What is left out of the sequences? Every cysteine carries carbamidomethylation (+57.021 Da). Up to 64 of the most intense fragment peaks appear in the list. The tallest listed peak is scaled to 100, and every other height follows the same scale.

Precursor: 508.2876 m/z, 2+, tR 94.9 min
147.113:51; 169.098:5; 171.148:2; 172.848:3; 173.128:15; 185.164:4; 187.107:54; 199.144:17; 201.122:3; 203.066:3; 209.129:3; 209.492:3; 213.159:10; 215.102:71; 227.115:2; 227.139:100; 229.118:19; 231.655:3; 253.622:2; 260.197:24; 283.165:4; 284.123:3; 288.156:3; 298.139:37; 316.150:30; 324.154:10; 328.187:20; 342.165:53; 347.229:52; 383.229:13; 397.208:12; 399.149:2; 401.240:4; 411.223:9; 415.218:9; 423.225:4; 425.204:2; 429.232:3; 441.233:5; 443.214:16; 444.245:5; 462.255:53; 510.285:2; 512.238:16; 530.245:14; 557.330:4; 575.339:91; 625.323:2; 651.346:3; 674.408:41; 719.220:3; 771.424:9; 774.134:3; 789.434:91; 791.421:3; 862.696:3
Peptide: (fo)-VVDVLDSIK
Confidence: 75%
Annotated peaks: 147.113 (y1), 173.128 (int SI-CO), 185.164 (int VL-CO), 187.107 (int VD-CO), 199.144 (a2), 201.122 (int SI), 203.066 (int DS), 209.129 (b2-H2O), 213.159 (int VL), 215.102 (int VD), 227.139 (b2), 229.118 (int LD), 260.197 (y2), 298.139 (int LDS-H2O), 316.150 (int LDS), 324.154 (b3-H2O), 328.187 (int DVL), 342.165 (b3), 347.229 (y3), 415.218 (int VLDS), 423.225 (b4-H2O), 429.232 (int LDSI), 441.233 (b4), 443.214 (int DVLD), 444.245 (y4-H2O), 462.255 (y4), 557.330 (y5-H2O), 575.339 (y5), 674.408 (y6), 771.424 (y7-H2O), 789.434 (y7)

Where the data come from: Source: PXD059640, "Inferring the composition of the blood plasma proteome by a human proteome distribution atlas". Sample source (organism): Homo sapiens. For digestion, trypsin was used. The instrument was Q Exactive, and the fragmentation method was HCD.